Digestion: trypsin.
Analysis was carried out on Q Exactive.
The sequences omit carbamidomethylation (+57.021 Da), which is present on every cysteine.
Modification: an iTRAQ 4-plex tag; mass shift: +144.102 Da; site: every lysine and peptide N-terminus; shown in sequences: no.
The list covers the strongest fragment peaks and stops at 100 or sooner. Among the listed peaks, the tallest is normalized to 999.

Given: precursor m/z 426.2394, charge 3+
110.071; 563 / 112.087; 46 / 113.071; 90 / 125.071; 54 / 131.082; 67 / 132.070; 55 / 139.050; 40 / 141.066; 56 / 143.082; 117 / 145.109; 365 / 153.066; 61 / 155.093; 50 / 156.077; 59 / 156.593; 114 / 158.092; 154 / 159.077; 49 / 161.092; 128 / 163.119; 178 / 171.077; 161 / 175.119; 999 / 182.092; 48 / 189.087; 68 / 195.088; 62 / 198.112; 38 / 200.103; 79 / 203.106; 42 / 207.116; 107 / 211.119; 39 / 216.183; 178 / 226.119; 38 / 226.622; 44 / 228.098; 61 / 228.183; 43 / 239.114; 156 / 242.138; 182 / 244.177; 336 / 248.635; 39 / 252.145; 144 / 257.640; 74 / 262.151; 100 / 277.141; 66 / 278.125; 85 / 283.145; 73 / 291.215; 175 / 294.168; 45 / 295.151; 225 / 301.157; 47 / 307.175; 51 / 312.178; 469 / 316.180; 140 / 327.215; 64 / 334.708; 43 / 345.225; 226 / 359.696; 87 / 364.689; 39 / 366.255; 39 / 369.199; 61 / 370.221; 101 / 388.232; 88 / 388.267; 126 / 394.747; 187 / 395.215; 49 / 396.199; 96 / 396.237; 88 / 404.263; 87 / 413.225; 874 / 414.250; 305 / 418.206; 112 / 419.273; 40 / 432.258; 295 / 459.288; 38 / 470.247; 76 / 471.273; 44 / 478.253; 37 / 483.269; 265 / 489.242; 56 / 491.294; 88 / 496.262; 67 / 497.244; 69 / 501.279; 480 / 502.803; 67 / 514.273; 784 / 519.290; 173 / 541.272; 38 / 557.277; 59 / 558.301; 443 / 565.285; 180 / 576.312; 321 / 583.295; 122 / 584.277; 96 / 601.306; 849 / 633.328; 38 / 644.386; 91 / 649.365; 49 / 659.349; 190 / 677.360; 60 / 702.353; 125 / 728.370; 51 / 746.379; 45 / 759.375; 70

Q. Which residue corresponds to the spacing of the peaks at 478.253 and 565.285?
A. The gap equals 87.032 and corresponds to serine (S), which has a residue mass of 87.032.

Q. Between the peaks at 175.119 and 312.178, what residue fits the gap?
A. The difference is 137.059, which corresponds to histidine (H), residue mass 137.059.

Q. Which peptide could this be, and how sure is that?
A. MTTSQKHR
Match confidence: fairly high

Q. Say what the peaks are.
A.
* 175.119 = y1
* 110.071 = imm H
* 501.279 = y7++
* 312.178 = y2
* 145.109 = whole tag
* 483.269 = b6++
* 295.151 = y2-NH3
* 565.285 = b4
* 158.092 = y1-NH3
* 156.593 = y2++
* 112.087 = imm R-NH3
* 294.168 = y2-H2O
* 478.253 = b3